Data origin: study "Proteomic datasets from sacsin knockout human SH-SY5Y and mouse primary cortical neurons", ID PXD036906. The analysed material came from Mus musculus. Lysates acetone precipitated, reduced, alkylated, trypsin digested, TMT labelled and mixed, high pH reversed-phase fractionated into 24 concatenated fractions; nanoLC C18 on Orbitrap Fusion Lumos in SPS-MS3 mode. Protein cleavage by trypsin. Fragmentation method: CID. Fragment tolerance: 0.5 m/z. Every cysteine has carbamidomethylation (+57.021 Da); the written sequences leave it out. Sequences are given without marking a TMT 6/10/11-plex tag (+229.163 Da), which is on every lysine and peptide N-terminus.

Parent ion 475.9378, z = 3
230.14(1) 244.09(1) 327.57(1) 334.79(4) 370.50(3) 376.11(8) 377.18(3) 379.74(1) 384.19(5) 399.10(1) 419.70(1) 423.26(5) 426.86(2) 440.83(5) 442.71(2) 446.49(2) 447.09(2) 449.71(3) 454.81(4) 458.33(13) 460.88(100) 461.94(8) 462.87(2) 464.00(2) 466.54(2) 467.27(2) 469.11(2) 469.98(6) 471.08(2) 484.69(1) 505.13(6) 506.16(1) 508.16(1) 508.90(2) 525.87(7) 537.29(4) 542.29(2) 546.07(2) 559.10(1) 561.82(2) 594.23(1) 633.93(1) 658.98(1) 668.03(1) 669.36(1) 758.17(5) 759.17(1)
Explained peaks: 376.11: y1, 505.13: y2, 542.29: b3, 758.17: b5, 460.88: b6^2+, 506.16: y2 isotope, 759.17: b5 isotope
Proposed peptide: QAISEYEK
Probability: 90%
Runners-up: none
Elemental formula: C58[13C]8H106N12[15N]2O20
Precursor mass error: -0.1 ppm
Intensity explained: 52%
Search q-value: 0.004
Source protein: Microtubule-associated protein 9 (Map9, Q3TRR0)
Position in protein: 597-604
Residues whose order the peaks leave open: Q1-I3, S4-E5